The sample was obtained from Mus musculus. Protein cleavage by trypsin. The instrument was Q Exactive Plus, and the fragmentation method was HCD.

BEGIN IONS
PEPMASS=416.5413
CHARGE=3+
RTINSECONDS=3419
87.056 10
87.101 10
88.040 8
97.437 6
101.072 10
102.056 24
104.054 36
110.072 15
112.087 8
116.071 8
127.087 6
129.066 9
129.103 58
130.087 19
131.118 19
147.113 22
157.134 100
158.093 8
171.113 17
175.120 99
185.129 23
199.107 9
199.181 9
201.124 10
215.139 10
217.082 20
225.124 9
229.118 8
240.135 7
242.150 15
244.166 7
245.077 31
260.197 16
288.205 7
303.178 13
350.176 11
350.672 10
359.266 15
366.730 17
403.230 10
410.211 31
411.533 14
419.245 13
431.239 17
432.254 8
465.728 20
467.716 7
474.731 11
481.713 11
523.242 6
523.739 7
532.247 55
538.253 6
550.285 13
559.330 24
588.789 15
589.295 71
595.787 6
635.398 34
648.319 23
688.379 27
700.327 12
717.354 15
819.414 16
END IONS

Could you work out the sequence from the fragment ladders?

Precursor m/z 416.5413, charge 3+, neutral mass 1246.602 Da.

From the C-terminus, the y series, with water plus one proton (19.018) as its origin:
y1 175.120: +156.102 = R
y2 303.178: +128.058 = Q
y3 431.239: +128.061 = Q
y4 559.330: +128.091 = K
y5 688.379: +129.049 = E
y6 819.414: +131.035 = M
From the last y ion up to MH+: 428.20 = unidentified residues

That gives {428.20}MEKQQR; these steps do not settle the rest.

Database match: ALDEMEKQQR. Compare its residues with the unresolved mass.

428.20 Da is ALDE, whose residues add up to 428.191.
Its calculated mass is 1246.598 Da, and the precursor gives 1246.602.

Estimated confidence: 0.99
What each peak is: 175.120 = y1, 303.178 = y2, 431.239 = y3, 559.330 = y4, 688.379 = y5, 819.414 = y6, 410.211 = y6++, 474.731 = y7++, 532.247 = y8++, 588.789 = y9++, 185.129 = b2, 158.093 = y1-NH3, 465.728 = y7-H2O++, 523.242 = y8-H2O++, 523.739 = y8-NH3++, 157.134 = a2, 201.124 = internal LD-CO, 217.082 = internal DE-CO, 229.118 = internal LD, 245.077 = internal DE, 88.040 = immonium D, 101.072 = immonium Q, 102.056 = immonium E, 104.054 = immonium M, 112.087 = immonium R-NH3